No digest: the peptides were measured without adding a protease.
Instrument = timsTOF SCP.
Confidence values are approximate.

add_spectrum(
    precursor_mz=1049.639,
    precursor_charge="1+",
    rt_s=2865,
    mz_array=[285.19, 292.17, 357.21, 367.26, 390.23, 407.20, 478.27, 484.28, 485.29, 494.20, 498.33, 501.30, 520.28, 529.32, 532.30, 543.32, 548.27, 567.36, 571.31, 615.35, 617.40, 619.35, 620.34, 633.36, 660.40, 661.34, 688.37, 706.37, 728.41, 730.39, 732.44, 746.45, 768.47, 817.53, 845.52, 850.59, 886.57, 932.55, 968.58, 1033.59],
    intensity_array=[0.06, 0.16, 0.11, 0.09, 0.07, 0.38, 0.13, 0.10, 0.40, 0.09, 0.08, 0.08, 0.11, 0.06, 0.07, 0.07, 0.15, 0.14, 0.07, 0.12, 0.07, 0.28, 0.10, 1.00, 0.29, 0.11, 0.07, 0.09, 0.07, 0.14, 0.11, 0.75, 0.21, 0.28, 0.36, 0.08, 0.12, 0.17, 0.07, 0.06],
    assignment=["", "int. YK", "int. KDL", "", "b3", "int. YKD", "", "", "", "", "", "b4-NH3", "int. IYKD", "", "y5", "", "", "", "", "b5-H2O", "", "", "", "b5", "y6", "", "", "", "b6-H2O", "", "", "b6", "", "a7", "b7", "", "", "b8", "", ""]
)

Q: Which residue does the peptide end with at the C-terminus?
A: Valine, symbol V.

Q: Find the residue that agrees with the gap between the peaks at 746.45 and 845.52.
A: The gap is 99.07, which matches valine (V), residue mass 99.07.

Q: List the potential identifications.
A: LIYKDLVSV
ID confidence: very strong
Other possibilities: nothing close

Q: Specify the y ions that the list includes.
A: y5 and y6.

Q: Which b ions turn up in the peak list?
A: b3, b5, b6, b7 and b8.

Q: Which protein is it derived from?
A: Cilia- and flagella-associated protein 300 (CFAP300, Q9BRQ4), residues 196 to 204.

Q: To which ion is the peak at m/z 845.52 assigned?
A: The annotation at m/z 845.52 is b7, which stands for the first 7 residues (LIYKDLV), charge 1+.